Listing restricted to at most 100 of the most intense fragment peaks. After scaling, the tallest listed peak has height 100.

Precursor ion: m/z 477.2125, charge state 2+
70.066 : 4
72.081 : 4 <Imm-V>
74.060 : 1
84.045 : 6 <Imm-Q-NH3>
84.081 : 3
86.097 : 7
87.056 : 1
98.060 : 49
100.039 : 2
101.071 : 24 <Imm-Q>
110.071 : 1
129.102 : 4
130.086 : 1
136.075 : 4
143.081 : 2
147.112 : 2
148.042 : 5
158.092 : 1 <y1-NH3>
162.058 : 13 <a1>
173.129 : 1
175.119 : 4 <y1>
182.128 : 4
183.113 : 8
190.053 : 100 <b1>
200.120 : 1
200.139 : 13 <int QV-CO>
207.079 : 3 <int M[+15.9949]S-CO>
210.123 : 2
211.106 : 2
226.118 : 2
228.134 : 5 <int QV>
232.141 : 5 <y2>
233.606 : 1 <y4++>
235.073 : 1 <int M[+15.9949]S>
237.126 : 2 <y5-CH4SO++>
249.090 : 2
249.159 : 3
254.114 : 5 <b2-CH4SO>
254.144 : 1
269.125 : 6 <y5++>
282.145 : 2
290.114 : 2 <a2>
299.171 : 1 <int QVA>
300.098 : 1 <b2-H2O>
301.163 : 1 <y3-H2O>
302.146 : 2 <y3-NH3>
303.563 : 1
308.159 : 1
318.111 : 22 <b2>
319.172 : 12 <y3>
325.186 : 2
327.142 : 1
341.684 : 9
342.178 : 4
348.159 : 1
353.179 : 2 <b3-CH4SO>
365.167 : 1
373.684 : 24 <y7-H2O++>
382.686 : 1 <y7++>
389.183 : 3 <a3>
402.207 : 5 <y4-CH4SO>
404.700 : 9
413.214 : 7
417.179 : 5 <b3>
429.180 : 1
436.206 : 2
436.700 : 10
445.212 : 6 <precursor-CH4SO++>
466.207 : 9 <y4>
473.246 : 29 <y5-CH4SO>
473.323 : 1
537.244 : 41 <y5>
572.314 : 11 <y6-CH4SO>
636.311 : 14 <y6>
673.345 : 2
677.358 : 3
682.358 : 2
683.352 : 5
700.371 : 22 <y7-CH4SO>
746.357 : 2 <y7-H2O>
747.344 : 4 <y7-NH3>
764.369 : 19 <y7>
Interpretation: [+42.0106]-M[+15.9949]QVAM[+15.9949]SGR
ID confidence: 99%
Monoisotopic mass: 952.4106 Da
Mass error: -0.2 ppm
Cleavages seen: 7 of 7
From protein: Aspartyl aminopeptidase (DNPEP, A0AAA9TYV3)
Location: 1-8
Protein's organism: Bos taurus
Precursor neutral mass: 952.410 Da
Order taken from the database: none

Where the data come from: The sample material stems from Bos taurus. Recorded for this sample: strain: German Holstein; material: kidney cortex and medulla; medium: total mixed ration, 15% crude protein. Peptides were generated by digestion with trypsin. Instrument = Q Exactive HF.